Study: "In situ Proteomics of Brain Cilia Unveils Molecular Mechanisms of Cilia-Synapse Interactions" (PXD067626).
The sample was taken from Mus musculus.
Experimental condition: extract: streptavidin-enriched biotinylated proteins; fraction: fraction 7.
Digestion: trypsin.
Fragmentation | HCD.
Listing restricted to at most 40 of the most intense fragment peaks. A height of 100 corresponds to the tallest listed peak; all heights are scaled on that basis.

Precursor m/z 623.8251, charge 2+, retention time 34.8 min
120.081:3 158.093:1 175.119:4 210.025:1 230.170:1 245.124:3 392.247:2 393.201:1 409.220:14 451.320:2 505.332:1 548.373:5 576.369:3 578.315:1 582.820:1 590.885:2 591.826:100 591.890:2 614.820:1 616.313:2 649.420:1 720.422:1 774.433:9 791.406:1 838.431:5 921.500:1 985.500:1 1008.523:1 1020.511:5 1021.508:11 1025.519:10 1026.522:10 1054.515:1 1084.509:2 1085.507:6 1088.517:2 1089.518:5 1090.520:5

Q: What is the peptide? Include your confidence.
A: [TMTpro]-SLAM[Oxidation]DFSR 0.99

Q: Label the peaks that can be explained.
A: 120.081 [imm(F)]; 158.093 [y1-NH3]; 175.119 [y1]; 245.124 [y2-NH3]; 392.247 [b1]; 409.220 [y3]; 505.332 [b2]; 548.373 [a3]; 576.369 [b3]; 591.826 [precursor-CH4SO^2]; 614.820 [precursor-H2O^2]; 774.433 [b5-CH4SO]; 791.406 [y7-CH4SO]; 838.431 [b5]; 921.500 [b6-CH4SO]; 985.500 [b6]; 1054.515 [b7-H2O]

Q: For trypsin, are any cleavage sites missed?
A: No missed sites.

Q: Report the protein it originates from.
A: Microtubule-associated protein 1B (Map1b, P14873), residues 1653 to 1660.

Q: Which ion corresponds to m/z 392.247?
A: At m/z 392.247 the ion is b1, which denotes the first residue (S), charge 1+.

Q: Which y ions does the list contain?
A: y1 and y3.